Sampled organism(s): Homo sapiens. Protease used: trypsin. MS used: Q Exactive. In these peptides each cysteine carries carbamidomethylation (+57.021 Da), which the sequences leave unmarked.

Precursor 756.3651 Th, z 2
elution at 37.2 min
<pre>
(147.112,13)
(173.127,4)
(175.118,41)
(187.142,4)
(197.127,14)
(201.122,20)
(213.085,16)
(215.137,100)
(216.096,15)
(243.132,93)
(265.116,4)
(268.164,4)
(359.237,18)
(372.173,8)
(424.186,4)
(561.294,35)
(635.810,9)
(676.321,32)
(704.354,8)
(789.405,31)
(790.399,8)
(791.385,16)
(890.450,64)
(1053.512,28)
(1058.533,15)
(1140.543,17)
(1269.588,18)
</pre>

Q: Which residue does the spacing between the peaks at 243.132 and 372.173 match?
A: The gap comes to 129.041. The residue that fits is glutamate (E), residue mass 129.043.

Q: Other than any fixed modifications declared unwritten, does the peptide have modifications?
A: Yes, it has deamidation on N8.

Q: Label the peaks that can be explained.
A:
m/z 175.118: y1 +R
m/z 359.237: y3 +LA
m/z 561.294: y5 +SD
m/z 676.321: y6 +N[Deamidated]
m/z 789.405: y7 +L
m/z 890.450: y8 +T
m/z 1053.512: y9 +Y
m/z 1140.543: y10 +S
m/z 1269.588: y11 +E
m/z 243.132: b2 +LE
m/z 372.173: b3 +E
m/z 215.137: a2
m/z 265.116: internal-YT

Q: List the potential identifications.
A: LEESYTLN[Deamidated]SDLAR
Reliability: 99%

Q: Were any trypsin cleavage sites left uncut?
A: Missed cleavages: none.

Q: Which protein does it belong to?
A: Leukocyte elastase inhibitor (SERPINB1, P30740), residues 278 to 290.